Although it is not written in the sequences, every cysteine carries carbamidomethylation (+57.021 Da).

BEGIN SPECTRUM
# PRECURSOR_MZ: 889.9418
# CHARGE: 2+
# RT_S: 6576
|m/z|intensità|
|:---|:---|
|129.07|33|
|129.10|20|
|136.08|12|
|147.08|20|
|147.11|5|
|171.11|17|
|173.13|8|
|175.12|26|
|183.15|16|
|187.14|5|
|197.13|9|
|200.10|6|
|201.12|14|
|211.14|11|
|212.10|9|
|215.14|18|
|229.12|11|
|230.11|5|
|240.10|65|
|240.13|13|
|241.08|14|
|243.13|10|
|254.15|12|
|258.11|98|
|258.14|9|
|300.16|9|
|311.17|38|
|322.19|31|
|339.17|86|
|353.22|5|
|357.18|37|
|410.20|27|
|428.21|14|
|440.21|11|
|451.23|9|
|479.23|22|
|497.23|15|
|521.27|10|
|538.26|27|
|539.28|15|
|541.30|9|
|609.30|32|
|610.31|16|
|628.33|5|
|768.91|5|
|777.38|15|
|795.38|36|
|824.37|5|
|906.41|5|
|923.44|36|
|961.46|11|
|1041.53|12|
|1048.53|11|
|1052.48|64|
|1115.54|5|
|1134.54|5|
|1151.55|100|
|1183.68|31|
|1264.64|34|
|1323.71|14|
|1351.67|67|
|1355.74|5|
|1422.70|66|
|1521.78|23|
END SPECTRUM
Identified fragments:
171.11 → internal-VA
173.13 → internal-SI-CO
175.12 → y1
201.12 → internal-SI
229.12 → internal-VE
230.11 → a2
240.10 → b2-H2O
240.13 → internal-VAS-H2O
241.08 → b2-NH3
258.11 → b2
258.14 → internal-VAS
322.19 → y2
339.17 → b3-H2O
357.18 → b3
410.20 → b4-H2O
428.21 → b4
451.23 → y3
497.23 → b5-H2O
538.26 → y4
609.30 → y5
610.31 → b6-H2O
628.33 → b6
795.38 → y6
906.41 → y7-NH3
923.44 → y7
1052.48 → y8
1151.55 → y9
1264.64 → y10
1351.67 → y11
1422.70 → y12
1521.78 → y13
Possible peptides: {"EQVASIVEQWASEFR": 0.99}
Modifications: none | Chemical formula: C79H119N21O26 | Theoretical neutral mass: 1777.8635 Da | Error: +3.1 ppm | Matched intensity: 70% | Bond coverage: 13 of 14 | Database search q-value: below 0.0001 | Source protein: Vegetative protein (MXAN_3496, Q1D6N3)

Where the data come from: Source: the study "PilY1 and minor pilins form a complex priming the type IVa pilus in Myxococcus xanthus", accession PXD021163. Species sampled: Myxococcus xanthus DK 1622. Conditions of this sample: strain: DK1622 derivative. Cleavage enzyme: trypsin. Note that the instrument was Q Exactive.